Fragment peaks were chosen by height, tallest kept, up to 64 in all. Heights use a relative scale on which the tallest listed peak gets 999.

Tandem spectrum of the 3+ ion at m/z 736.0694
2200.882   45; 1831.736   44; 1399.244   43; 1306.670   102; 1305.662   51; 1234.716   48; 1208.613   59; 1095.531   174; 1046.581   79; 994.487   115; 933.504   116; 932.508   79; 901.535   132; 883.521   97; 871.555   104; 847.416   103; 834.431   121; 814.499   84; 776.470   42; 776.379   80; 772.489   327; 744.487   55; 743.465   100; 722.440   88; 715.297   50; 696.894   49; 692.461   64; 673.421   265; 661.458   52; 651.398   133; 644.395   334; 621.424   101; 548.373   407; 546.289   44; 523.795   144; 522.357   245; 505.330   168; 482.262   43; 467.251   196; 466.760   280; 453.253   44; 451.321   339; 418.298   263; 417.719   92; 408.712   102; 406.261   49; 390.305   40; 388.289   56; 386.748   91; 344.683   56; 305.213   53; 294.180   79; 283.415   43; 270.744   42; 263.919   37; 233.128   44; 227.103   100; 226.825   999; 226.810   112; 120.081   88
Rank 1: [TMTpro]-LPQ[Deamidated]VASPLTFATEEEIR
How sure: 98%
Molecular formula: C93[13C]7H161N21[15N]2O32 | Calculated monoisotopic mass: 2205.1854 Da | Precursor error: +0.5 ppm | Intensity explained: 24% | Backbone bonds with an ion: 11 of 16 | Precursor neutral mass: 2205.186 Da | Order not shown by the fragments: P2-Q3, T12-E13, E14-R17
Peak labels:
mz,ion
644.395,b3+
418.298,b1+
1095.531,y9+
901.535,b6+
994.487,y8+
847.416,y7+
743.465,b4+
883.521,b6-H2O+
120.081,imm F
814.499,b5+
776.379,y6+
1208.613,y10+
305.213,tag ion
1305.662,y11+
546.289,y4+
390.305,a1+

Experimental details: Proteins were cut into peptides with trypsin. The instrument used was Orbitrap Fusion Lumos.